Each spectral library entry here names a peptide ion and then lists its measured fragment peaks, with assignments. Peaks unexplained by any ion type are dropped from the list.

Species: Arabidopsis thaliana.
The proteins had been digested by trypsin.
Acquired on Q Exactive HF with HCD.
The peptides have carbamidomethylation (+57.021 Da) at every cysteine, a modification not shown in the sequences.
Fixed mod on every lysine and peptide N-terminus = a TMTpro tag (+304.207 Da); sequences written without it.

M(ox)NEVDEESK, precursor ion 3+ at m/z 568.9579
102.055:72 imm E
269.680:10 y2 2+
305.214:39 intact tag
451.320:94 y1
452.250:62 b1
538.352:100 y2
566.293:58 b2
631.336:32 b3-CH4SO
649.383:11 y3-H2O
667.340:12 a3
667.397:27 y3
695.335:74 b3
730.409:10 b4-CH4SO
778.430:8 y4-H2O
794.404:15 b4
796.439:9 y4
845.432:16 b5-CH4SO
909.430:14 b5
911.463:16 y5
Posterior probability: 99%